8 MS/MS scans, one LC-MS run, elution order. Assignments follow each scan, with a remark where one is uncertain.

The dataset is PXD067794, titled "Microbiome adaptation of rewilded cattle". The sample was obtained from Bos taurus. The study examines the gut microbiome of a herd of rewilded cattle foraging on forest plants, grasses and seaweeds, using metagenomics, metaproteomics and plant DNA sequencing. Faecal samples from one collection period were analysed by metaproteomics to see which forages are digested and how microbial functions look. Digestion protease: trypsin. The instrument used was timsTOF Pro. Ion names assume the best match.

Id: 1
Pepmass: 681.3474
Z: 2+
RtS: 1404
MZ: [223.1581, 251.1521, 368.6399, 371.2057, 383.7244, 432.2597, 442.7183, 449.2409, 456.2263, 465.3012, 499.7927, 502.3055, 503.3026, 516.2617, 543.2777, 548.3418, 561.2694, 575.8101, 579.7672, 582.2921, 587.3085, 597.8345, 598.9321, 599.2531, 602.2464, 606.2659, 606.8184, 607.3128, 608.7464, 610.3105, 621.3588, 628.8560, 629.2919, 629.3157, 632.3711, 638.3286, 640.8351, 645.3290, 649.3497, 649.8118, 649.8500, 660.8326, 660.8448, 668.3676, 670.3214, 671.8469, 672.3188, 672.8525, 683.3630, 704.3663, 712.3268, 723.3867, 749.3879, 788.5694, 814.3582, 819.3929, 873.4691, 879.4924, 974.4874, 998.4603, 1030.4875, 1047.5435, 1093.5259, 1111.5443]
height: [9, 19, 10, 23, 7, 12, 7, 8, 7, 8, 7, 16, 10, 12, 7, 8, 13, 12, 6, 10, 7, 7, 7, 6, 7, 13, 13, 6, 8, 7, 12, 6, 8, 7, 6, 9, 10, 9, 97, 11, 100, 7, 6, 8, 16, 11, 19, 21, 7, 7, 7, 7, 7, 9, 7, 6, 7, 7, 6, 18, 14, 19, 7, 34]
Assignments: 502.3055 = y5; 998.4603 = y9; 1111.5443 = y10 +I; 251.1521 = b2 +HL; 371.2057 = y4-H2O; 1047.5435 = y10-CH4SO; 1093.5259 = y10-H2O; 223.1581 = a2; 649.3497 = p-CH4SO²⁺; 649.8500 = p-CH4SO²⁺ iso1
Best hit: HLIEM[Oxidation]GYLQGGK, probable
Monoisotopic mass: 1360.6809 Da | Share of listed intensity explained: 41% | Backbone bonds with an ion: 3 of 11

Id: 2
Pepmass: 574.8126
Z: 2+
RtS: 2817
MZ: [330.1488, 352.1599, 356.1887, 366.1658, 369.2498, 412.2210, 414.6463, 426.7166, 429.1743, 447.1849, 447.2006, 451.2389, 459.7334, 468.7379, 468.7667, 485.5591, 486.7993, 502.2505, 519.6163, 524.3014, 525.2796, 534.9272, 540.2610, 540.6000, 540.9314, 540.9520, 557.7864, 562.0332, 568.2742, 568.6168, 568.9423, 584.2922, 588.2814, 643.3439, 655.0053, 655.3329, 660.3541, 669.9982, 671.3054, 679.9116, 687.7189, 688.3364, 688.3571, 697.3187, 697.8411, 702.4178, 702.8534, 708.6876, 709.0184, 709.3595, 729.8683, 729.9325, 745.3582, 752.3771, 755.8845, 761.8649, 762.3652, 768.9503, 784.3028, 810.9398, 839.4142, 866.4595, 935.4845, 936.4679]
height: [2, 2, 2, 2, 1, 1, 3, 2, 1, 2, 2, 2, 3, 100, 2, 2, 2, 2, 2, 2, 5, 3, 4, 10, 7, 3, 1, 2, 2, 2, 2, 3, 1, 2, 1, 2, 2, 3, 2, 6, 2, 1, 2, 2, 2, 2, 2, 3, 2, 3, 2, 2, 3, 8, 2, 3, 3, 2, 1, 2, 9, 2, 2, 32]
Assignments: no ion series assigned
Best hit: unknown

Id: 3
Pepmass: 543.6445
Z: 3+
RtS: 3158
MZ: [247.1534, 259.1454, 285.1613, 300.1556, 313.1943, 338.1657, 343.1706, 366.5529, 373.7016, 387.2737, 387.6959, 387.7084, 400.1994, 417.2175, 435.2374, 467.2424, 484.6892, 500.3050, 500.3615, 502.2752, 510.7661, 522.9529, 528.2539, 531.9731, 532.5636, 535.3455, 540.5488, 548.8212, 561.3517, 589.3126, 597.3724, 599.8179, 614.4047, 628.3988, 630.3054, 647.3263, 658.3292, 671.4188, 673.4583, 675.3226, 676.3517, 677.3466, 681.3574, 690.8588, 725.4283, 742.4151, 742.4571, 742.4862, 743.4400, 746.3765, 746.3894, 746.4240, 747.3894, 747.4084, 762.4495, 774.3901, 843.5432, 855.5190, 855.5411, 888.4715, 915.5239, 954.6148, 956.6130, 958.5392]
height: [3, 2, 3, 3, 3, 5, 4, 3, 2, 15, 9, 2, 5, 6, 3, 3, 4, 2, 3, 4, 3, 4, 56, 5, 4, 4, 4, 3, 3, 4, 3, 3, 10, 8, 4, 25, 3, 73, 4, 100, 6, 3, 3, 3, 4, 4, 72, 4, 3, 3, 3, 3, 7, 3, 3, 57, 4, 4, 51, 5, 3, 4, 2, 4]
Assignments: no ion series assigned
Best hit: no reliable match

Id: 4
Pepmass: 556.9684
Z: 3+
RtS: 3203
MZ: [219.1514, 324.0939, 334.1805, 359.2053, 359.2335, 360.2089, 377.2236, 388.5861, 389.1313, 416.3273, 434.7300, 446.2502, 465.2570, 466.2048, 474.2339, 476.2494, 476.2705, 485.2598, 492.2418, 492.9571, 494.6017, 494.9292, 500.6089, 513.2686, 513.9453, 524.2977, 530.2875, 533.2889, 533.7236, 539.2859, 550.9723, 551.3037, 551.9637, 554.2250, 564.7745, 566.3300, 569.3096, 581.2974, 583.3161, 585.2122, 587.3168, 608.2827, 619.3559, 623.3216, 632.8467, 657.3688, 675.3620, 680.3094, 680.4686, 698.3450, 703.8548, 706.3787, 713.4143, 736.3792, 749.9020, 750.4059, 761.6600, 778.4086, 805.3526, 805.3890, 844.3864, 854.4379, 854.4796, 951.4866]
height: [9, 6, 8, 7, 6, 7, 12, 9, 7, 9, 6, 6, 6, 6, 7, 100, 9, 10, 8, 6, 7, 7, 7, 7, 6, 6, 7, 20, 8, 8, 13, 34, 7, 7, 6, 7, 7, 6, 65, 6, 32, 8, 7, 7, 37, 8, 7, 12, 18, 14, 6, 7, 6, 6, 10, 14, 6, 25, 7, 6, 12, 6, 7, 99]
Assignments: no ion series assigned
Best hit: unidentified

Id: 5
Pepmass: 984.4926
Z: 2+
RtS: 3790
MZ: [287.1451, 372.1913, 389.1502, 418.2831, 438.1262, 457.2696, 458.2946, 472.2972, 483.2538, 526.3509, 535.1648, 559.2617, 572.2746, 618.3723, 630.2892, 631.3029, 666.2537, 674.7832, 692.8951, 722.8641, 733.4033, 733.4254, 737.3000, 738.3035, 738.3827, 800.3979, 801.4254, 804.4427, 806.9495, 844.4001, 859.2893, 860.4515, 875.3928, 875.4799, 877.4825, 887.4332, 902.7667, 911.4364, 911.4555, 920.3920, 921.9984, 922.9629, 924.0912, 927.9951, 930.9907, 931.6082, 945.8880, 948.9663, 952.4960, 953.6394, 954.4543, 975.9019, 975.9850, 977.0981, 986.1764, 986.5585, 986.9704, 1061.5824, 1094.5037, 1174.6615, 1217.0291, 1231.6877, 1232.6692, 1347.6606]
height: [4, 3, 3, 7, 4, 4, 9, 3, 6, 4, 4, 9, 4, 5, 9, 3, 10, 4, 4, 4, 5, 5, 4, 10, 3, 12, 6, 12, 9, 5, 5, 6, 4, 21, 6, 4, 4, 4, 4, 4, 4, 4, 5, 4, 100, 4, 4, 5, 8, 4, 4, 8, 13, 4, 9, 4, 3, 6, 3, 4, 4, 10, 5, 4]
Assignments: no ion series assigned
Best hit: no reliable match

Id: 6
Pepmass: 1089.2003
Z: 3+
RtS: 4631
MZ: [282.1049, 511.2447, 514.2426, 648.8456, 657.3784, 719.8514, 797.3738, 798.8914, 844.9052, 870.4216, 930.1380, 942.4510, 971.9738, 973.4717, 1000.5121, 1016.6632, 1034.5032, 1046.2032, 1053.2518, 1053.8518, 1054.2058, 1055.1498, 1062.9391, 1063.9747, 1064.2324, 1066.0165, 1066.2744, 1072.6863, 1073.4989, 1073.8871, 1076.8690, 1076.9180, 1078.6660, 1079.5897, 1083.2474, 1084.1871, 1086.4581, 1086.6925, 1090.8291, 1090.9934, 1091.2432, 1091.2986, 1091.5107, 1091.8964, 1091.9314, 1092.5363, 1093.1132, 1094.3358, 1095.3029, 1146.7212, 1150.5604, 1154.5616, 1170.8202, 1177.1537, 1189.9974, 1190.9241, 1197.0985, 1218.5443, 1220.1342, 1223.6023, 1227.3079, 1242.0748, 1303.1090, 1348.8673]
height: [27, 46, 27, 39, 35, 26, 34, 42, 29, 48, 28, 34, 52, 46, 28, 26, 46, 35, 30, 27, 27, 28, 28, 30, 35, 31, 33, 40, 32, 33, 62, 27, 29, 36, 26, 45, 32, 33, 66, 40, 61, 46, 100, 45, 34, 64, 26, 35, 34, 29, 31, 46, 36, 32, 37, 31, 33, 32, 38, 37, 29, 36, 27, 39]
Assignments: no ion series assigned
Best hit: not identified

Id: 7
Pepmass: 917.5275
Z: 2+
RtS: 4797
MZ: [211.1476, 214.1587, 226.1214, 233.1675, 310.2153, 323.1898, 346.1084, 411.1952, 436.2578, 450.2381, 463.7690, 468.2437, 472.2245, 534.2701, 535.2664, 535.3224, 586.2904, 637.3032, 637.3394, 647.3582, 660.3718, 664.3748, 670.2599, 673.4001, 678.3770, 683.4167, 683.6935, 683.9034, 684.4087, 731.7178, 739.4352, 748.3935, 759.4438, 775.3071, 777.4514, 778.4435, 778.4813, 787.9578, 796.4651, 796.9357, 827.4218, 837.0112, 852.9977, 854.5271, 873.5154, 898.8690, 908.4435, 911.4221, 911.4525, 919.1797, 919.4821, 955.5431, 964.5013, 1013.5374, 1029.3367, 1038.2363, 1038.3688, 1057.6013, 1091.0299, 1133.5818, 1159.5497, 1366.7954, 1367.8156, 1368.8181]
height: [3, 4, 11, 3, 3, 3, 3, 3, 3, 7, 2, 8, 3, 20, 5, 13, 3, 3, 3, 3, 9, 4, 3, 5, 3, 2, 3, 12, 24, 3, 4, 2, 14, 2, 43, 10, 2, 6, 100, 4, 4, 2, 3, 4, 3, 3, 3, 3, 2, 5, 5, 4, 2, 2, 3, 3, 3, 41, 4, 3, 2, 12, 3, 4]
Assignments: 534.2701 = y4; 647.3582 = y5 +L; 873.5154 = y7 +LL; 1057.6013 = y9 +PS; 1366.7954 = y12 +PLV; 683.9034 = y12²⁺; 796.4651 = y14²⁺ +PQ; 852.9977 = y15²⁺ +L; 468.2437 = b4; 678.3770 = b6 +PL; 777.4514 = b7 +V; 739.4352 = y13-NH3²⁺; 787.9578 = y14-NH3²⁺; 450.2381 = b4-H2O; 660.3718 = b6-H2O; 759.4438 = b7-H2O; 535.3224 = int PQPLV
Best hit: ELPQPLVPSLLLPDFR, confident
Monoisotopic mass: 1833.0400 Da | Share of listed intensity explained: 62% | Backbone bonds with an ion: 8 of 15

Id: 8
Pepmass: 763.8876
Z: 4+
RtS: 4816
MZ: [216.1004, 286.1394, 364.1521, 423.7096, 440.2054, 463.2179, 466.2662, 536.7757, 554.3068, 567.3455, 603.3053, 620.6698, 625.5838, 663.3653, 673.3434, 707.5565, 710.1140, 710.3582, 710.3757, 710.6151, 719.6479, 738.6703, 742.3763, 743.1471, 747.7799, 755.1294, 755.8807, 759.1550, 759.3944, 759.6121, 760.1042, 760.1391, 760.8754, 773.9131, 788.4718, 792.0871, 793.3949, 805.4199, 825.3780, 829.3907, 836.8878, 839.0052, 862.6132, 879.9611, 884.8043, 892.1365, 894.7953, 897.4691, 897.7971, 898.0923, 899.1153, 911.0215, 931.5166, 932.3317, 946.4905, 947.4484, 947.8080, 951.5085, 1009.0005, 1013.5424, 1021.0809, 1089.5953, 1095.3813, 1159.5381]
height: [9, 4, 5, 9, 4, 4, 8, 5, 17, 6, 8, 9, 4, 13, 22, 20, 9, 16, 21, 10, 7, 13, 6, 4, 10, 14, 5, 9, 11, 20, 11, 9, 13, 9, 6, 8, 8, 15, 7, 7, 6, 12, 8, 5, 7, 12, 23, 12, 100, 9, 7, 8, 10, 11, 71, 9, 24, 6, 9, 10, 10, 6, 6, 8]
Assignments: no ion series assigned
Best hit: no reliable match